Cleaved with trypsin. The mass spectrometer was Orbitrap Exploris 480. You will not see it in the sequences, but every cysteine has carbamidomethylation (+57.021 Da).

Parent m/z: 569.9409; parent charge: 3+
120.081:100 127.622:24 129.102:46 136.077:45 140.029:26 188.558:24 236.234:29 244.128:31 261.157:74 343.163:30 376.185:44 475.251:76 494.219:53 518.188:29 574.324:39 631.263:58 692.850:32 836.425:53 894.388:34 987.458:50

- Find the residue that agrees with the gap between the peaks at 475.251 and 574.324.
  The spacing comes out at 99.073. That corresponds to valine (V), residue mass 99.068.

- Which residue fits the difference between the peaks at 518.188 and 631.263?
  The match is leucine or isoleucine (L/I): gap 113.075, residue mass 113.084.

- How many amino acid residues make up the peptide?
  Residues: 14.

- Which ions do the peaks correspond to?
  imm F 120.081, y1-H2O 129.102, imm Y 136.077, y2-NH3 244.128, y2 261.157, y3 376.185, y4 475.251, b8++ 494.219, b4 518.188, y5 574.324, b5 631.263, y7 836.425, b8 987.458

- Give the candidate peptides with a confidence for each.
  CYGHLLQDFVVDNK (near certain, 99%)